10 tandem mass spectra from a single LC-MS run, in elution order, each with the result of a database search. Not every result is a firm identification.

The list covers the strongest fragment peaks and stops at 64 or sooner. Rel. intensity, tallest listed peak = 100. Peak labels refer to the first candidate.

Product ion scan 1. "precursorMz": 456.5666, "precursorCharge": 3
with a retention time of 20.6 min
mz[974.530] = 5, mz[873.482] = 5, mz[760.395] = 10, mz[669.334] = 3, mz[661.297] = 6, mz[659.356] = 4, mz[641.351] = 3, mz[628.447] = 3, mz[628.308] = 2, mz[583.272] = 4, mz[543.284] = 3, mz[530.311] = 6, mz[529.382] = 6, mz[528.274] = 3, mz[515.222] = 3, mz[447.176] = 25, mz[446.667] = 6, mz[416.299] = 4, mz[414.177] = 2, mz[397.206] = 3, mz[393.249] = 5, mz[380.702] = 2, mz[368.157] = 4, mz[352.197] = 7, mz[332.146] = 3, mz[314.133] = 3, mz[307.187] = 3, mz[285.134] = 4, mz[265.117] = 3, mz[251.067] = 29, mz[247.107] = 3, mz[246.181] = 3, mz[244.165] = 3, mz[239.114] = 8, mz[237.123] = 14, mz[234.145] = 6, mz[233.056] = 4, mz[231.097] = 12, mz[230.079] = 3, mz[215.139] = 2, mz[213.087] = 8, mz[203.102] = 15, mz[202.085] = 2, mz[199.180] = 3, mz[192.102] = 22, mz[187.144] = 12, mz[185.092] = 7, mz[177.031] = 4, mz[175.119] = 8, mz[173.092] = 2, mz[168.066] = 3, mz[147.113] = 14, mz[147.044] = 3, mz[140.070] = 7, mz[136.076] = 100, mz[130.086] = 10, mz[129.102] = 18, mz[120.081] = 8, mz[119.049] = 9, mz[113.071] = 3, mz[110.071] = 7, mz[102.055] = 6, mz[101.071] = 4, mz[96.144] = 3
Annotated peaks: no ion series assigned
Rank 1: not identified

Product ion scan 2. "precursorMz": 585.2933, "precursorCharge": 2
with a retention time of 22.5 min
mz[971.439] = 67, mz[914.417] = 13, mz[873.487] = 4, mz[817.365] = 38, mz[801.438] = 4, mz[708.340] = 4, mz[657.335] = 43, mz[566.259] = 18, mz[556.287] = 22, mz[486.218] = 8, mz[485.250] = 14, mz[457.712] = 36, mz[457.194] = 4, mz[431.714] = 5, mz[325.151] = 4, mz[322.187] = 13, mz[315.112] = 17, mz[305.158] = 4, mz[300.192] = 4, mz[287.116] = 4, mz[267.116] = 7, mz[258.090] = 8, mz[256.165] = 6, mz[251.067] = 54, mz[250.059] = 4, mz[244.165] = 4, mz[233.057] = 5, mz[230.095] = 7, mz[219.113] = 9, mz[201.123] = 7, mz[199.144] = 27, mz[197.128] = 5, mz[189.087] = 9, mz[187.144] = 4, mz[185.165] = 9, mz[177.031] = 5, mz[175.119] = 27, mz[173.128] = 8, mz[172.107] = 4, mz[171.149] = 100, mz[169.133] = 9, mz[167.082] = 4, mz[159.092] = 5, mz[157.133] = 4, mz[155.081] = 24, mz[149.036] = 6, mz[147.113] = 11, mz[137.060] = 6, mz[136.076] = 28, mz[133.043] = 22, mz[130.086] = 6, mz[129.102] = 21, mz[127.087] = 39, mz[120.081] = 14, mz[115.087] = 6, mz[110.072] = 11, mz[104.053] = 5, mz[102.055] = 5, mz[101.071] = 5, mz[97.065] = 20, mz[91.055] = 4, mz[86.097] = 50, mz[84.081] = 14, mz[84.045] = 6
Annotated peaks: y1 175.119 | y2 322.187 | y3 485.250 | y4 556.287 | y5 657.335 | y6 817.365 | y7 914.417 | y7++ 457.712 | y8 971.439 | y8++ 486.218 | b2 199.144 | b3 256.165 | y2-NH3 305.158 | a2 171.149 | int GP-CO 127.087 | int GP 155.081 | int PC[Carbamidomethyl]-CO 230.095 | int PC[Carbamidomethyl] 258.090 | int GPC[Carbamidomethyl] 315.112 | imm F 120.081 | imm C(cam) 133.043 | imm Y 136.076
Rank 1: VVGPC[Carbamidomethyl]TAYFR
Confidence in the match: confident, 99%

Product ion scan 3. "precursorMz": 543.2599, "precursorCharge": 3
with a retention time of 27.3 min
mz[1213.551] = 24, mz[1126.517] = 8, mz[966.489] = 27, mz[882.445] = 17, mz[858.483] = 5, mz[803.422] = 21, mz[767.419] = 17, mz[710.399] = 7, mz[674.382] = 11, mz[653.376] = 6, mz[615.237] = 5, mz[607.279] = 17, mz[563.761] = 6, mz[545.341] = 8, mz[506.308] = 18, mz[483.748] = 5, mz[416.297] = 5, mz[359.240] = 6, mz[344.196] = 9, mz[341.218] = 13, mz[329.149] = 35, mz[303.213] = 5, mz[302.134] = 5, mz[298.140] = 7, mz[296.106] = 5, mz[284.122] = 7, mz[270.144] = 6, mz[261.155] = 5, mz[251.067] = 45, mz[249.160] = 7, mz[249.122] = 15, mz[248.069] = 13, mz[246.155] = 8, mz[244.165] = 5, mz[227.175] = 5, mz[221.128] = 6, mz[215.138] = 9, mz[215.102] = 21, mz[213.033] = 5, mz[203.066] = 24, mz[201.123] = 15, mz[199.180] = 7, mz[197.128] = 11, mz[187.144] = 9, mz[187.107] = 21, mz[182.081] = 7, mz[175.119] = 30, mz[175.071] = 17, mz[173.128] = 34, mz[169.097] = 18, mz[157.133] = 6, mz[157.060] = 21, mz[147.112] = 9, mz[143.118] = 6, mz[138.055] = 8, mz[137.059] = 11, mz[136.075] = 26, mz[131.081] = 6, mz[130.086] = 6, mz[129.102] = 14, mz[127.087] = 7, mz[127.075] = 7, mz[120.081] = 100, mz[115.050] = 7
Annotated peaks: y1 175.119 | y2 303.213 | y3 416.297 | y4 545.341 | y5 674.382 | y6 803.422 | y7 966.489 | y7++ 483.748 | y8 1126.517 | y8++ 563.761 | y9 1213.551 | y9++ 607.279 | b2 215.102 | b3 302.134 | b3-H2O 284.122 | a2 187.107 | imm Y 136.075
Rank 1: VDSISC[Carbamidomethyl]YEEELKR
Confidence in the match: confident, 99%

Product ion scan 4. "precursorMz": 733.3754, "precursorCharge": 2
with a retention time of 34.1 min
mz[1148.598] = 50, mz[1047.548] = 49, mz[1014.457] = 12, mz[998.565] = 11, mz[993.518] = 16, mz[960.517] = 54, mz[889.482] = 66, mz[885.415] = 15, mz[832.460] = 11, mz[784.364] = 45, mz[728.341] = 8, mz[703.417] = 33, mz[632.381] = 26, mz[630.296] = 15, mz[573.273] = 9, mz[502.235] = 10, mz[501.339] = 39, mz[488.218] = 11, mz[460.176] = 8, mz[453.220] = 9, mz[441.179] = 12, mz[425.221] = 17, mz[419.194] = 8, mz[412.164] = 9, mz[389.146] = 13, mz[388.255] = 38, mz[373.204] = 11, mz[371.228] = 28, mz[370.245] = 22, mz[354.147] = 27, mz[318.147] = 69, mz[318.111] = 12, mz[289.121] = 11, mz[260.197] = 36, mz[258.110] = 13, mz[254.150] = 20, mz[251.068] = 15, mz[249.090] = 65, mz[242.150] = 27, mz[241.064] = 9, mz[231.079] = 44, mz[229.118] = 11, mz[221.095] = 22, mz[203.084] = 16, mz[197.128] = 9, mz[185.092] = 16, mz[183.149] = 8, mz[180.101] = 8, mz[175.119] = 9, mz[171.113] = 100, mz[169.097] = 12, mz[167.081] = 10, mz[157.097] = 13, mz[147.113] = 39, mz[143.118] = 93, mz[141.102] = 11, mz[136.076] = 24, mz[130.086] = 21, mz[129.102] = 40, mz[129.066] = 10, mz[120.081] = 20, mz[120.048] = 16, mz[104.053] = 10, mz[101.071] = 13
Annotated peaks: y1 147.113 | y2 260.197 | y3 388.255 | y4 501.339 | y5 632.381 | y6 703.417 | y7 832.460 | y8 889.482 | y9 960.517 | y10 1047.548 | y11 1148.598 | b2 171.113 | b3 318.147 | b4 419.194 | y1-H2O 129.102 | y1-NH3 130.086 | y3-H2O 370.245 | y3-NH3 371.228 | b3-CH4SO 254.150 | b5-H2O 488.218 | a2 143.118 | int AG 129.066 | int AM 203.084 | int M[Oxidation]T-CO 221.095 | int M[Oxidation]T-H2O 231.079 | int LQ 242.150 | int M[Oxidation]T 249.090 | int AGE 258.110 | int GEAM 389.146 | imm Q 101.071 | imm M 104.053
Rank 1: GIM[Oxidation]TSAGEAMLQIK
Confidence in the match: confident, 99%

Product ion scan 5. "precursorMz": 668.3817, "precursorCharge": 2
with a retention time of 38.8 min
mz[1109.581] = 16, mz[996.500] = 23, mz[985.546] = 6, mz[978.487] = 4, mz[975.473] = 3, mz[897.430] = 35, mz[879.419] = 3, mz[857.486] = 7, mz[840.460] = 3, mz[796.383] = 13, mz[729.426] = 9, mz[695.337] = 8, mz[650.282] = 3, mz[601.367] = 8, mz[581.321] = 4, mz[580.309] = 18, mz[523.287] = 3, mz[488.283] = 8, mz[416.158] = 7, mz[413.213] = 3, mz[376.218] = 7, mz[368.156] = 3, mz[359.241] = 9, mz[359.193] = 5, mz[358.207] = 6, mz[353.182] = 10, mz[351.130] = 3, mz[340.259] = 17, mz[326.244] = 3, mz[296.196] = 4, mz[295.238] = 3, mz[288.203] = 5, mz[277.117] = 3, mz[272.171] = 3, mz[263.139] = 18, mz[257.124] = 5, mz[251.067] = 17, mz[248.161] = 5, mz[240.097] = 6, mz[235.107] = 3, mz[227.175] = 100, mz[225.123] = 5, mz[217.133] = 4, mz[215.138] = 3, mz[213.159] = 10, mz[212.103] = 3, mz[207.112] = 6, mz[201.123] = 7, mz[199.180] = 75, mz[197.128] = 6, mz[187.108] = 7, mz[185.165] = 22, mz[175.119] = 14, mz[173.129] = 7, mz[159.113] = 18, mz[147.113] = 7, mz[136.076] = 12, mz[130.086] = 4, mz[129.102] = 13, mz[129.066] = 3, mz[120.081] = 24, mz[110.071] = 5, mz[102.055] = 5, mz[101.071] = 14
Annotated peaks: y1 147.113 | y2 248.161 | y3 376.218 | y4 523.287 | y5 580.309 | y6 695.337 | y7 796.383 | y8 897.430 | y9 996.500 | y10 1109.581 | b2 227.175 | b3 340.259 | y1-H2O 129.102 | y1-NH3 130.086 | y3-H2O 358.207 | y3-NH3 359.193 | y8-H2O 879.419 | y9-H2O 978.487 | a2 199.180 | int VT-CO 173.129 | int IV-CO 185.165 | int VT 201.123 | int IV 213.159 | int LIV 326.244 | imm Q 101.071 | imm F 120.081
Rank 1: ILIVTTDGFQTK
Confidence in the match: confident, 99%

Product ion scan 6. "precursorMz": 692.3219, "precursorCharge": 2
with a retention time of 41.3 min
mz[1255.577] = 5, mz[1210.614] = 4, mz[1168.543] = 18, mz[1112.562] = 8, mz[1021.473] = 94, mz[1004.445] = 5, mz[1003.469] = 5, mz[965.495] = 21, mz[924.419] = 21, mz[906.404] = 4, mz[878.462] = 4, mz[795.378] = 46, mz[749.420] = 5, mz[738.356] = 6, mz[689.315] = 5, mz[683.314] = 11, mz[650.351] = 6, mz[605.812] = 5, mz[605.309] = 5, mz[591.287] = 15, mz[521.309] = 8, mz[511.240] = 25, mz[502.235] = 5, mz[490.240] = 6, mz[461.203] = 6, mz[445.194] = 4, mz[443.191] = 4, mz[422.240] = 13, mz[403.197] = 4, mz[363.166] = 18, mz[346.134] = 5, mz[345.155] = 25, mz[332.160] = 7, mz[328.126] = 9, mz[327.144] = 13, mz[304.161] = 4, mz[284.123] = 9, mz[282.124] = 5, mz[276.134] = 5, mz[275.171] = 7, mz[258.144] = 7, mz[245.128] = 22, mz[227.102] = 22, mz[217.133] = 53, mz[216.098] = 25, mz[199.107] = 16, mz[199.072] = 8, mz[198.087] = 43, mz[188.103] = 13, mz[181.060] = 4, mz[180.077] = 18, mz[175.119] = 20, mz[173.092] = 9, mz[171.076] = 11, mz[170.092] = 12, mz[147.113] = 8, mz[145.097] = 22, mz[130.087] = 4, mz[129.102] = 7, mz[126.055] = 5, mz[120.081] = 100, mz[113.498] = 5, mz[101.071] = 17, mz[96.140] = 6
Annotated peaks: y1 175.119 | y2 304.161 | y3 490.240 | y4 591.287 | y5 738.356 | y6 795.378 | y7 924.419 | y8 1021.473 | y8++ 511.240 | y9 1168.543 | y10 1255.577 | b2 216.098 | b3 363.166 | y7-H2O 906.404 | y8-H2O 1003.469 | y8-NH3 1004.445 | y8-H2O++ 502.235 | b2-H2O 198.087 | b2-NH3 199.072 | b3-H2O 345.155 | b4-NH3 443.191 | a1 101.071 | a2 188.103 | prec-H2O++ 683.314 | int PE-CO 199.107 | int FP-CO 217.133 | int PE 227.102 | int FP 245.128 | int PEG 284.123 | int SFP 332.160 | int SFPE 461.203 | imm F 120.081
Rank 1: QSFPEGFTWER
Confidence in the match: confident, 99%

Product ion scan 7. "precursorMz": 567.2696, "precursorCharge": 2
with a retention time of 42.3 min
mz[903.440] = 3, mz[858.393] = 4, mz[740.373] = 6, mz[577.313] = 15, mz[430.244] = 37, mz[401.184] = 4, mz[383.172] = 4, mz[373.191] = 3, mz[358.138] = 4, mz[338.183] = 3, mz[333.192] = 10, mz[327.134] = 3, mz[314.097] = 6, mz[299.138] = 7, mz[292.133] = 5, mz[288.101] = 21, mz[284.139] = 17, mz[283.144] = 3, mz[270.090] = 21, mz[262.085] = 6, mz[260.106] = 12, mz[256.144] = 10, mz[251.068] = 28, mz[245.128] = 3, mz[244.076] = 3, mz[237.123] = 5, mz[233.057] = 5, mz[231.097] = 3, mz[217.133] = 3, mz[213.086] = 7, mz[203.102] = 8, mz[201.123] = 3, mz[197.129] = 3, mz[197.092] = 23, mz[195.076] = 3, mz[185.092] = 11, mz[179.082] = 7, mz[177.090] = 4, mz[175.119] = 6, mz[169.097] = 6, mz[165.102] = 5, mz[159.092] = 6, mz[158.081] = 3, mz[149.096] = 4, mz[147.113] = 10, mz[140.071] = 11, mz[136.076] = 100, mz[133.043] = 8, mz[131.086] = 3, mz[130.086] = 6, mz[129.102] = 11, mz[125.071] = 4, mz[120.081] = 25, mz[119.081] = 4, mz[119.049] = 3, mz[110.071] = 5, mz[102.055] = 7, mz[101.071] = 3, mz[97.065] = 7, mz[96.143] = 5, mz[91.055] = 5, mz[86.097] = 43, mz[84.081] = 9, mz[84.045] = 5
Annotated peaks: y1 147.113 | y2 333.192 | y3 430.244 | y4 577.313 | y5 740.373 | y6 903.440 | b2 231.097 | y1-H2O 129.102 | y1-NH3 130.086 | b2-H2O 213.086 | a1 102.055 | a2 203.102 | imm E-H2O 84.045 | imm K-NH3 84.081 | imm F 120.081 | imm Y 136.076 | imm W 159.092
Rank 1: ETYYFPWK
Confidence in the match: fairly confident, 95%

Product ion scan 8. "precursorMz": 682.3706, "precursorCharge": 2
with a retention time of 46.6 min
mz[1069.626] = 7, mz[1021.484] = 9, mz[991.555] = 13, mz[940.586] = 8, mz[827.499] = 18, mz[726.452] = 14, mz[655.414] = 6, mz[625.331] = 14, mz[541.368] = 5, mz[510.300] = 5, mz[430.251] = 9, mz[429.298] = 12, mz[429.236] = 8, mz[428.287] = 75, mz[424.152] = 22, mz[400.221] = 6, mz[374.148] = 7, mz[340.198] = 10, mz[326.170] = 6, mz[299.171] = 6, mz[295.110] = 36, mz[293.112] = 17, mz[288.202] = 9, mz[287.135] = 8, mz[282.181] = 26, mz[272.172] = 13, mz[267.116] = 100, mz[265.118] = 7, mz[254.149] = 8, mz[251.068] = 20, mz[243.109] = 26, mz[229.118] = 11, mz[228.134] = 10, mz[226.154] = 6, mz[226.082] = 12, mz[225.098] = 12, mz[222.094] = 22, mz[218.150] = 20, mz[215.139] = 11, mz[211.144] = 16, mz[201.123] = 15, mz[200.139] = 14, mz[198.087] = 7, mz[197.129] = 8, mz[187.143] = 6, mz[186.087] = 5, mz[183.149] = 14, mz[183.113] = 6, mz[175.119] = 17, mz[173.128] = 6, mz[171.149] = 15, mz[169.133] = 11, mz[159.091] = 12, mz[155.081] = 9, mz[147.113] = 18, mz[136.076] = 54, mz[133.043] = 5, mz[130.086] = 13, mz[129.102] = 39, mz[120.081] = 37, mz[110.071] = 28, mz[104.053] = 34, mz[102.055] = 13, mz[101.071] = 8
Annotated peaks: y1 147.113 | y2 218.150 | y4 428.287 | y5 541.368 | y6 655.414 | y7 726.452 | y8 827.499 | y9 940.586 | y10 1069.626 | b2 295.110 | b3 424.152 | y1-H2O 129.102 | y1-NH3 130.086 | y2-H2O 200.139 | y2-NH3 201.123 | a2 267.116 | int IP-CO 183.149 | int AN 186.087 | int LT-CO 187.143 | int LT-H2O 197.129 | int IP 211.144 | int LT 215.139 | int NI 228.134 | int YE-CO 265.118 | int PLA 282.181 | int TAN 287.135 | int YE 293.112 | int ANI 299.171 | int LTAN 400.221 | imm E 102.055 | imm M 104.053 | imm Y 136.076
Rank 1: MYELTANIPLAK
Confidence in the match: confident, 99%

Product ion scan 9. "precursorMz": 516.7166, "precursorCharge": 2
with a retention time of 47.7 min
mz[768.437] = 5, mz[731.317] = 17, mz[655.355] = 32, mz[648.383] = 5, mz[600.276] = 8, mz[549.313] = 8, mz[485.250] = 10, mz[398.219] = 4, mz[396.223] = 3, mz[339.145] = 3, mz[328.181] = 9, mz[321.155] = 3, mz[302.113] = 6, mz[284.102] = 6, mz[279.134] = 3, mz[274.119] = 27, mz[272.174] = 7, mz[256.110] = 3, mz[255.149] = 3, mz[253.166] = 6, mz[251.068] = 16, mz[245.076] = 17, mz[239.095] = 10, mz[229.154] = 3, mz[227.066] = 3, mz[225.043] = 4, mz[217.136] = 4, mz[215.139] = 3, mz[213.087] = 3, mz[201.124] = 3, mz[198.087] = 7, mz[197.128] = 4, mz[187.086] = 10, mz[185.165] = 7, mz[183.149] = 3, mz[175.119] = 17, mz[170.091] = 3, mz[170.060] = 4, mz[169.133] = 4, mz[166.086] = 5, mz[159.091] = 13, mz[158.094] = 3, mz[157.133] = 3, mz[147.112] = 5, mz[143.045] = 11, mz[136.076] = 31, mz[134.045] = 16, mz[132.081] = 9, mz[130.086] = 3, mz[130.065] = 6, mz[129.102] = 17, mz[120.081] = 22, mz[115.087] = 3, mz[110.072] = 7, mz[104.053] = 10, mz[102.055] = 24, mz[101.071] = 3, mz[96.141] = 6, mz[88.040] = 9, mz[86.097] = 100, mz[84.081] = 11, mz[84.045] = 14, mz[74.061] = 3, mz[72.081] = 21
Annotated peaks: y1 175.119 | y3 485.250 | y4 600.276 | y5 731.317 | b2 302.113 | y1-NH3 158.094 | y2-NH3 321.155 | b2-H2O 284.102 | a1 88.040 | a2 274.119 | imm M 104.053 | imm F 120.081 | imm Y 136.076 | imm W 159.091
Rank 1: DWMDFYR
Confidence in the match: tentative, 55%

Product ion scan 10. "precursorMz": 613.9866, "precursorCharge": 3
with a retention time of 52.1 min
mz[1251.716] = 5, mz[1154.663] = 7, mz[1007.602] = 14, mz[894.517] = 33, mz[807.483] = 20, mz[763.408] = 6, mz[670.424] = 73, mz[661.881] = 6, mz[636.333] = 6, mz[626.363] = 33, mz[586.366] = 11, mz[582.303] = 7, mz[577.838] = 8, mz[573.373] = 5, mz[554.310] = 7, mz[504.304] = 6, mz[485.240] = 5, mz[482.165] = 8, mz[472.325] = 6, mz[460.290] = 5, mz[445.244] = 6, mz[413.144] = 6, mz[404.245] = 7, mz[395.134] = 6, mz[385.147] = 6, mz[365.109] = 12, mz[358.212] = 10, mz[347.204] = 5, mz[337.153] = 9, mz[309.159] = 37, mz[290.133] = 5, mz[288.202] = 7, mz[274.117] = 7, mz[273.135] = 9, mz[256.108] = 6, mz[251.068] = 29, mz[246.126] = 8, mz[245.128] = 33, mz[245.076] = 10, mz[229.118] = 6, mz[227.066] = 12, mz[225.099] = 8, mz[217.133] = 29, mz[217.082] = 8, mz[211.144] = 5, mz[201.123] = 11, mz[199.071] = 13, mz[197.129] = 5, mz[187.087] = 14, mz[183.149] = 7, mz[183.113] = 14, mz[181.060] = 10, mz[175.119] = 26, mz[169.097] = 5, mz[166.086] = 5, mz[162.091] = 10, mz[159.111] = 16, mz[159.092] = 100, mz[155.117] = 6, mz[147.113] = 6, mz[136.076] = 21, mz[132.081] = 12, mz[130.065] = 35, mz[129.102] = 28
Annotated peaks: y1 175.119 | y3 347.204 | y4 460.290 | y5 573.373 | y6 670.424 | y7 807.483 | y7++ 404.245 | y8 894.517 | y9 1007.602 | y9++ 504.304 | y10 1154.663 | y10++ 577.838 | y11 1251.716 | y11++ 626.363 | y12++ 661.881 | b2 245.076 | b2-H2O 227.066 | b3-H2O 413.144 | a2 217.082 | int AP 169.097 | int LS-H2O 183.113 | int PL-CO 183.149 | int LS 201.123 | int PL 211.144 | int PF-CO 217.133 | int SH 225.099 | int PF 245.128 | int WS-CO 246.126 | int WS-H2O 256.108 | int WS 274.117 | int PFL 358.212 | int PFLS 445.244 | int PFLSH 582.303 | imm W 159.092
Rank 1: EDWSAPFLSHPLLATR
Confidence in the match: confident, 99%

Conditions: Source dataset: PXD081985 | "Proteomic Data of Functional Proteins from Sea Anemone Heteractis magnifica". Proteins of the sea anemone Heteractis magnifica tentacle and column were profiled by integrating transcriptome and shotgun proteomics to catalogue venom and functional protein families. This deposit holds tissue proteome runs; the tissues were compared descriptively. Tissue lysed in urea buffer with protease inhibitors, 10 kDa ultrafiltration, TCEP reduction, iodoacetamide alkylation, acetone precipitation, trypsin digestion, C18 desalting; Easy-nanoLC 1200 with Q Exactive Plus, positive mode, HCD data-dependent acquisition. Conditions of this sample: organism: Heteractis magnifica; material: tentacle tissue. Cleaved with trypsin. Fragmentation was done with HCD.